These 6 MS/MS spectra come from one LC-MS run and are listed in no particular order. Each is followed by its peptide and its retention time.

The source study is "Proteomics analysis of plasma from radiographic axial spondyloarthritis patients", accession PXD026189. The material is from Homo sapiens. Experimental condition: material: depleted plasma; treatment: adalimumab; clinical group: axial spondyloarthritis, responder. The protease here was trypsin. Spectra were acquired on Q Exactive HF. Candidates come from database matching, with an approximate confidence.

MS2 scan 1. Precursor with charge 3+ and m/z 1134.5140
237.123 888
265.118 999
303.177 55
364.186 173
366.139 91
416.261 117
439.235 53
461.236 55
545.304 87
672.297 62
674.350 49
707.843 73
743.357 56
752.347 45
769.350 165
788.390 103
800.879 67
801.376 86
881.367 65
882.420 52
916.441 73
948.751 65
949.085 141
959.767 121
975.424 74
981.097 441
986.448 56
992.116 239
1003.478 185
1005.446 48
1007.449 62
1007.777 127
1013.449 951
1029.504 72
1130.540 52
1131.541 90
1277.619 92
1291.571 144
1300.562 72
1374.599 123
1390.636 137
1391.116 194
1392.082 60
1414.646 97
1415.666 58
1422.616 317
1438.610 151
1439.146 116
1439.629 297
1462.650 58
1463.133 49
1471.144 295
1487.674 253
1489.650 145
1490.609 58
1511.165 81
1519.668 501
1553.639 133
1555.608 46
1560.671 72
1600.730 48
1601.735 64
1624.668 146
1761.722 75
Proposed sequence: TYVPPPFSQDLFTFHADM[Oxidation]C[Carbamidomethyl]QSQNEELQR
Probability: 0.99
Labelled peaks:
ion	m/z
b2	265.118
y25³⁺	1013.449
a2	237.123
y25²⁺	1519.668
y23²⁺	1422.616
y24²⁺	1471.144
y25-CH4SO²⁺	1487.674
y8	1003.478
b3	364.186
y11	1438.610
y13	1624.668
y10	1291.571
y12	1553.639
y11-CH4SO	1374.599
y3	416.261
y24-CH4SO²⁺	1439.146
y6	788.390
y9	1131.541
y4	545.304
y25-NH3²⁺	1511.165
y14	1761.722
y7	916.441
y13-CH4SO	1560.671
y21²⁺	1300.562
y14²⁺	881.367
PPFSQD internal	672.297
y24-NH3²⁺	1462.650
y8-NH3	986.448
y2	303.177
b4	461.236
PPPF internal	439.235
y5	674.350
Elution time: 79.8 minutes

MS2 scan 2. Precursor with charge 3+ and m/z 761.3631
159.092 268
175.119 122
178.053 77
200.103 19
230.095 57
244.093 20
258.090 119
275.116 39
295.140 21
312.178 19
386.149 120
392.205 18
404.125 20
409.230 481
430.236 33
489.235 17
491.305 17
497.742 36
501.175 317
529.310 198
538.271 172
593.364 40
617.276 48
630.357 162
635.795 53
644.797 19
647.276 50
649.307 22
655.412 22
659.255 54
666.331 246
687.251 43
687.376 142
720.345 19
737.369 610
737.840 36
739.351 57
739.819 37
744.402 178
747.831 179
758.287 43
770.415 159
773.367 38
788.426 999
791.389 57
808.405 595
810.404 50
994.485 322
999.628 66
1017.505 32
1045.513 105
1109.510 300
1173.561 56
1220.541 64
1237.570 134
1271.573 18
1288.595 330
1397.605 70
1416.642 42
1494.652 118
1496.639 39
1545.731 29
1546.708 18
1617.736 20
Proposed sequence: RATTVTGTPC[Carbamidomethyl]QDWAAQEPHR
Probability: 0.99
Labelled peaks:
ion	m/z
b8	788.426
y6	737.369
y7	808.405
y3	409.230
b12	1288.595
y8	994.485
PC[Carbamidomethyl]QD internal	501.175
y9	1109.510
immonium W	159.092
y5	666.331
b5	529.310
y12²⁺	747.831
y4	538.271
b6	630.357
b8-H2O	770.415
b7	687.376
y10	1237.570
y1	175.119
PC[Carbamidomethyl]Q internal	386.149
PC[Carbamidomethyl] internal	258.090
y12	1494.652
b10	1045.513
y11	1397.605
y10-NH3	1220.541
PC[Carbamidomethyl]-CO internal	230.095
b11	1173.561
b12-H2O²⁺	635.795
PC[Carbamidomethyl]QDWA internal	758.287
PC[Carbamidomethyl]QDW internal	687.251
y8²⁺	497.742
b13²⁺	737.840
b4	430.236
y5-NH3	649.307
C[Carbamidomethyl]QD internal	404.125
QD internal	244.093
y6-NH3	720.345
b12²⁺	644.797
AQ internal	200.103
y2	312.178
b12-NH3	1271.573
y3-NH3	392.205
y8-NH3²⁺	489.235
Elution time: 30.7 minutes

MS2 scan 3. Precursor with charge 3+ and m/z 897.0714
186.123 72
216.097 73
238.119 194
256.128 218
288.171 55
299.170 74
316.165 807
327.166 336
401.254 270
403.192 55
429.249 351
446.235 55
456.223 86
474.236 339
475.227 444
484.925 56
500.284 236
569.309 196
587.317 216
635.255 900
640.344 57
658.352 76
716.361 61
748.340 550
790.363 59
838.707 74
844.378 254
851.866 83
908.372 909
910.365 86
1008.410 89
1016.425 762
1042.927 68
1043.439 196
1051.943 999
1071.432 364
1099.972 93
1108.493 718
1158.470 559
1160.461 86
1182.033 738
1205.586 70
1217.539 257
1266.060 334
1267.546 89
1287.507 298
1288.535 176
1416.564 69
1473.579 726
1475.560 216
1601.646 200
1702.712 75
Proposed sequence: ASPAFLASQNTKGEESYC[Carbamidomethyl]IC[Carbamidomethyl]GNER
Probability: 0.99
Labelled peaks:
ion	m/z
y18²⁺	1051.943
y7	908.372
y5	635.255
PAF internal	316.165
y17²⁺	1016.425
y20²⁺	1182.033
y12	1473.579
y19²⁺	1108.493
y9	1158.470
y6	748.340
y4	475.227
y8	1071.432
PAFL internal	429.249
b5	474.236
b4	327.166
y22²⁺	1266.060
y10	1287.507
y21²⁺	1217.539
y22³⁺	844.378
PAFLA internal	500.284
b3	256.128
b6	587.317
y13	1601.646
b6-H2O	569.309
y18-NH3²⁺	1043.439
y4²⁺	238.119
y19-NH3²⁺	1099.972
b5-H2O	456.223
y14²⁺	851.866
b7	658.352
y14	1702.712
a4	299.170
SQ internal	216.097
KG internal	186.123
y11	1416.564
y18-H2O²⁺	1042.927
b7-H2O	640.344
Elution time: 47.5 minutes

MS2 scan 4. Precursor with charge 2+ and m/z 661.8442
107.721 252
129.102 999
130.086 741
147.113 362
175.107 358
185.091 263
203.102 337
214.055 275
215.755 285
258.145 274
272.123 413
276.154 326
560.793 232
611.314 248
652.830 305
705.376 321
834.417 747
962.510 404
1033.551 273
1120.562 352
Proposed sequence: TTSAKETQSIEK
Probability: 0.99
Labelled peaks:
ion	m/z
y1-H2O	129.102
y7	834.417
y1-NH3	130.086
b3-H2O	272.123
y8	962.510
y1	147.113
a2	175.107
b2	203.102
y2	276.154
y6	705.376
precursor-H2O²⁺	652.830
y2-H2O	258.145
y9	1033.551
b2-H2O	185.091
y11²⁺	611.314
y10²⁺	560.793
Elution time: 8.5 minutes

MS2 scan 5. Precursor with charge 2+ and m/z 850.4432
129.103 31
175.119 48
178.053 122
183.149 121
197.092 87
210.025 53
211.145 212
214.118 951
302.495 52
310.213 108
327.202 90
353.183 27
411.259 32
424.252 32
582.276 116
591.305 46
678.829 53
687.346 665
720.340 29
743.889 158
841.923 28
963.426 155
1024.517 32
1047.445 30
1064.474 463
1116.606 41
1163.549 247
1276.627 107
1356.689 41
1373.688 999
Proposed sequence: VNIPLVTNEEC[Carbamidomethyl]QKR
Probability: 0.99
Labelled peaks:
ion	m/z
y11	1373.688
b2	214.118
y11²⁺	687.346
y8	1064.474
y9	1163.549
IP internal	211.145
y12²⁺	743.889
y7	963.426
IP-CO internal	183.149
y9²⁺	582.276
PLV internal	310.213
y10	1276.627
b3	327.202
b2-NH3	197.092
y11-NH3²⁺	678.829
y1	175.119
y4	591.305
PLVT internal	411.259
b4	424.252
y8-NH3	1047.445
y5	720.340
precursor-NH3²⁺	841.923
Elution time: 43.0 minutes

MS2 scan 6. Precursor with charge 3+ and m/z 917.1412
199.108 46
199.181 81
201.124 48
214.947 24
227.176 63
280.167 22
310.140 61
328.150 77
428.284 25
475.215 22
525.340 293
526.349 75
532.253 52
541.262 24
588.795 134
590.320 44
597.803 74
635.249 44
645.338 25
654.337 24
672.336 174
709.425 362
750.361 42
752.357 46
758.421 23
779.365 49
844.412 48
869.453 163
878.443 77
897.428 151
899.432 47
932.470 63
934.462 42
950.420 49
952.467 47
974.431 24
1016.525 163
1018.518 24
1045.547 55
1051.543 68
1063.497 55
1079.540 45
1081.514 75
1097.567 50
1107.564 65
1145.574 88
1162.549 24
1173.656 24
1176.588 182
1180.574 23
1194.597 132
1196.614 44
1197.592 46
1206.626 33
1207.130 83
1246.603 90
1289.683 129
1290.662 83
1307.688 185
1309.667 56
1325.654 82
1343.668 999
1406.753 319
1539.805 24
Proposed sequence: LLEPHC[Carbamidomethyl]FPLSLVPTEFC[Carbamidomethyl]PSPPALK
Probability: 0.99
Labelled peaks:
ion	m/z
y12	1343.668
y7	709.425
b12	1406.753
y5	525.340
b11	1307.688
b10-H2O	1176.588
y12²⁺	672.336
y8	869.453
y9	1016.525
b7	897.428
b10-H2O²⁺	588.795
b10	1194.597
b11-H2O	1289.683
y11	1246.603
y10	1145.574
y12-H2O	1325.654
a2	199.181
PTE internal	328.150
b10²⁺	597.803
b9	1107.564
b2	227.176
PTE-H2O internal	310.140
y23-H2O²⁺	1309.667
LS internal	201.124
PHC[Carbamidomethyl]FPL internal	752.357
y21²⁺	1197.592
PT internal	199.108
PTEFC[Carbamidomethyl] internal	635.249
b6	750.361
y4	428.284
b11-H2O²⁺	645.338
b11²⁺	654.337
PTEF internal	475.215
Elution time: 83.2 minutes